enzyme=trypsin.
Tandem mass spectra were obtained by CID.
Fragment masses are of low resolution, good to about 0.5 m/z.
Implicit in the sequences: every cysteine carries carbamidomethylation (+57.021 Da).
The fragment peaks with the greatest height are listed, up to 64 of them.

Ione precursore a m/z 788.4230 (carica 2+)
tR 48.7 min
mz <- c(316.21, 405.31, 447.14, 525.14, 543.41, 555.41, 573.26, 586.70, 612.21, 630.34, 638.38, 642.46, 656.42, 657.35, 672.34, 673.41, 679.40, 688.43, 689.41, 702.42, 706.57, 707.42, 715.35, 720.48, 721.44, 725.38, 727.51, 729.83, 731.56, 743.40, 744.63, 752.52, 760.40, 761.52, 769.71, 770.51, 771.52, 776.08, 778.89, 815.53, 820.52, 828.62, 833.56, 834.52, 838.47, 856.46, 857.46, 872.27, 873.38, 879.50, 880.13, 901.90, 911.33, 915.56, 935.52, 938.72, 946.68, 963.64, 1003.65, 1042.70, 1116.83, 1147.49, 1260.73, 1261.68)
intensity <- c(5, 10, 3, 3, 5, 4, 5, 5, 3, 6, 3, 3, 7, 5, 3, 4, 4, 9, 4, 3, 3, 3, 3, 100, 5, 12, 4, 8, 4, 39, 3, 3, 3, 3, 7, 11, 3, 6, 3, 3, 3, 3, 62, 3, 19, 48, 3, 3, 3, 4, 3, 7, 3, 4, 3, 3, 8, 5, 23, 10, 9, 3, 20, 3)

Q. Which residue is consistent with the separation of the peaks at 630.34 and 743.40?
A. Observed difference: 113.06. Matching residue: leucine or isoleucine (L/I). Residue mass: 113.08.

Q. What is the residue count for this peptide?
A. 16 residues in total.

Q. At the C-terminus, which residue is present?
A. V, that is, valine.

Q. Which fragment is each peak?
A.
m/z 316.21: y3
m/z 555.41: b6-H2O
m/z 573.26: b6
m/z 630.34: b7
m/z 688.43: y14^2
m/z 702.42: y7-H2O
m/z 720.48: y7
m/z 721.44: y7+i
m/z 725.38: b8-H2O
m/z 729.83: b15^2
m/z 743.40: b8
m/z 815.53: y8-H2O
m/z 833.56: y8
m/z 834.52: y8+i
m/z 838.47: b9-H2O
m/z 856.46: b9
m/z 857.46: b9+i
m/z 935.52: b10-H2O
m/z 946.68: y9
m/z 1003.65: y10
m/z 1116.83: y11
m/z 1260.73: b13
m/z 1261.68: b13+i

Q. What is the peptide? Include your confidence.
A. AESGDLGILPGHIPTV [0.99]

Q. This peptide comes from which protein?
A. ATP synthase epsilon chain (atpC, P37812), residues 27 to 42.